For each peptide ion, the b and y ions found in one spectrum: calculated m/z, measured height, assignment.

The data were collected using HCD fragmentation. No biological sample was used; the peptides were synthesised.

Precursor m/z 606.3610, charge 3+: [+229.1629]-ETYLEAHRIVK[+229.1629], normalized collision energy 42
	359.2128(0.53) b1
	372.7683(0.13) y4^2
	376.2757(1.00) y1
	441.2978(0.13) y5^2
	460.2605(0.43) b2
	475.3441(0.84) y2
	476.8163(0.77) y6^2
	537.2769(0.09) b7^2
	541.3376(0.06) y7^2
	588.4282(0.87) y3
	597.8796(0.12) y8^2
	615.3275(0.27) b8^2
	623.3238(0.72) b3
	671.8694(0.10) b9^2
	679.4113(0.11) y9^2
	721.4037(0.14) b10^2
	729.9351(0.30) y10^2
	736.4079(0.48) b4
	744.5293(0.06) y4
	865.4504(0.69) b5
	881.5883(0.05) y5
	936.4876(0.40) b6
	952.6254(0.07) y6
	1073.5465(0.10) b7
	1081.6680(0.04) y7

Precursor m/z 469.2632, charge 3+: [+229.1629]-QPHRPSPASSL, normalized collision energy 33
	110.0706(0.03) Imm-H
	132.1019(0.55) y1
	219.1339(0.49) y2
	306.1660(0.02) y3
	358.2288(0.25) b1
	374.7244(0.11) b4^2
	466.7668(0.33) b6^2
	474.2558(0.02) y5
	515.2932(0.04) b7^2
	550.8118(1.00) b8^2
	592.3405(0.03) b3
	594.3278(0.94) b9^2
	637.8438(0.66) b10^2

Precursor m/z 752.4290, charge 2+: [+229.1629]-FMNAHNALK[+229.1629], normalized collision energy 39
	376.2757(0.64) y1
	377.2386(0.83) b1
	415.7127(0.06) b5^2
	472.7341(0.07) b6^2
	489.3598(0.35) y2
	508.2791(0.46) b2
	560.3969(0.27) y3
	622.3220(1.00) b3
	674.4398(0.36) y4
	693.3591(0.61) b4
	811.4988(0.18) y5
	830.4181(0.28) b5
	882.5359(0.05) y6
	944.4610(0.36) b6
	996.5788(0.04) y7
	1015.4981(0.17) b7
	1128.5822(0.07) b8

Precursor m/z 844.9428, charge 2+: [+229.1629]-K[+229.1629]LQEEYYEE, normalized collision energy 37
	148.0604(0.03) y1
	277.1030(0.02) y2
	440.1664(0.01) y3
	479.3103(0.39) b4^2
	543.8316(1.00) b5^2
	587.4281(0.14) b1
	625.3633(0.31) b6^2
	700.5121(0.05) b2
	706.8950(0.05) b7^2
	771.4162(0.03) b8^2
	828.5707(0.06) b3
	957.6133(0.07) b4
	1086.6559(0.12) b5
	1249.7192(0.03) b6

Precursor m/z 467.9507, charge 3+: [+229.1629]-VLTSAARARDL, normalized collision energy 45
	132.1019(0.04) y1
	247.1288(0.03) y2
	329.2386(1.00) b1
	403.2299(0.04) y3
	442.3227(0.57) b2
	464.7925(0.02) b7^2
	474.2671(0.13) y4
	480.7647(0.13) y9^2
	537.3067(0.03) y10^2
	543.3704(0.21) b3
	630.4024(0.14) b4
	701.4395(0.04) b5
	772.4766(0.03) b6

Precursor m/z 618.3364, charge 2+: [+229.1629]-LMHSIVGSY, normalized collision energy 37
	182.0812(0.15) y1
	269.1132(0.09) y2
	326.1347(0.02) y3
	343.2543(0.10) b1
	349.6965(1.00) b4^2
	406.2385(0.09) b5^2
	455.7727(0.03) b6^2
	474.2948(0.40) b2
	484.2834(0.02) b7^2
	611.3537(0.25) b3
	698.3857(0.47) b4
	811.4698(0.10) b5
	910.5381(0.03) b6
	967.5596(0.02) b7

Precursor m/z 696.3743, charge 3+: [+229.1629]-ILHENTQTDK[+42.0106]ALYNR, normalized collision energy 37
	175.1190(0.24) y1
	289.1619(0.10) y2
	297.2023(0.48) b3^2
	343.2543(0.41) b1
	361.7236(0.31) b4^2
	418.7450(0.41) b5^2
	452.2252(0.23) y3
	456.3383(1.00) b2
	469.2689(0.18) b6^2
	533.2982(0.05) b7^2
	565.3093(0.23) y4
	575.7962(0.02) y9^2
	593.3973(0.39) b3
	636.3464(0.37) y5
	641.3354(0.03) b9^2
	722.4398(0.17) b4
	806.4519(0.39) y6
	836.4828(0.08) b5
	921.4789(0.24) y7
	937.5305(0.02) b6
	1022.5266(0.28) y8
	1065.5890(0.02) b7
	1150.5851(0.07) y9
	1251.6328(0.05) y10
	1281.6637(0.04) b9
	1365.6757(0.02) y11

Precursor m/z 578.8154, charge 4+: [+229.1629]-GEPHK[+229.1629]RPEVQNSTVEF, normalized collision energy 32
	166.0863(0.80) y1
	295.1288(0.11) y2
	394.1973(0.01) y3
	416.2343(0.08) b2
	463.9383(0.02) b8^3
	496.9611(0.02) b9^3
	539.6473(0.15) b10^3
	577.6616(0.23) b11^3
	582.3561(0.02) b6^2
	600.6583(0.16) y13^3
	606.6722(0.28) b12^3
	640.3548(1.00) b13^3
	673.3776(0.61) b14^3
	716.3918(0.69) b15^3
	865.9888(0.01) b11^2
	909.5048(0.02) b12^2
	960.0286(0.09) b13^2
	1009.5628(0.02) b14^2

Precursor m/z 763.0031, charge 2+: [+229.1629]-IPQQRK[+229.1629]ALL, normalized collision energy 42
	343.2543(1.00) b1
	426.7663(0.03) b5^2
	440.3070(0.02) b2
	568.3656(0.04) b3
	591.8796(0.36) y8^2
	605.3953(0.04) b6^2
	640.9138(0.08) b7^2
	673.4810(0.14) y4
	696.4242(0.07) b4
	697.4558(0.07) b8^2
	829.5821(0.03) y5
	852.5253(0.07) b5
	957.6407(0.03) y6
	1085.6992(0.02) y7
	1182.7520(0.96) y8
	1209.7832(0.03) b6

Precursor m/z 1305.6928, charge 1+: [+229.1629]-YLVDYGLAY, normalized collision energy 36
	393.2336(0.78) b1
	506.3176(0.68) b2
	605.3860(0.25) b3
	720.4130(1.00) b4
	883.4763(0.16) b5
	940.4977(0.34) b6
	1053.5818(0.06) b7
	1124.6189(0.02) b8

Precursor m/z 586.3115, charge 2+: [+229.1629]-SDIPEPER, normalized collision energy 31
	175.1190(0.51) y1
	317.2022(0.05) b1
	401.2143(0.91) y3
	432.2292(0.85) b2
	545.3132(0.43) b3
	627.3097(0.24) y5
	642.3660(0.02) b4
	740.3937(0.75) y6
	771.4086(1.00) b5
	855.4207(0.05) y7
	997.5040(0.30) b7